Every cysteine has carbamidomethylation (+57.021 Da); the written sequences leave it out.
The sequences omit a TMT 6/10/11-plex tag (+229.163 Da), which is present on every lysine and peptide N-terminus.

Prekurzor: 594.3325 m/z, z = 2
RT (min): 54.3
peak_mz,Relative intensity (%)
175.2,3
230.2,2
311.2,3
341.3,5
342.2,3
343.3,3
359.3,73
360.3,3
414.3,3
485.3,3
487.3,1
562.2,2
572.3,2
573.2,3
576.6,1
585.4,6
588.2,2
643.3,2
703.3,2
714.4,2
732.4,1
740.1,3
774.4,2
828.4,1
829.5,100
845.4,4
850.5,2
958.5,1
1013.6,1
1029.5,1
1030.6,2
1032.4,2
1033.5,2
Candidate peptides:
1. LAASAADPSR (99%)
Calculated mass: 1186.6509 Da
Matched intensity: 84%
Backbone bonds with an ion: 7 of 9
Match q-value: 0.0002
Neutral mass: 1186.650 Da
Order taken from the database: P8-S9
Labelled peaks: b7 (829.5), y3 (359.3), p-H2O(2+) (585.4), y3-H2O (341.3), y9 (845.4), y3 13C (360.3), b1 (343.3), b2 (414.3), b3 (485.3), y1 (175.2), b6 (714.4), b4 (572.3), b9 (1013.6)

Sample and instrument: This one is from Paratrimastix pyriformis. Recorded for this sample: material: cells; tmt channels: differential centrifugation subcellular fractions (LOPIT). Proteolysis: trypsin. The mass spectrometer used was Orbitrap Fusion, with CID as the fragmentation method. The fragment scans are low resolution (about ±0.5 m/z).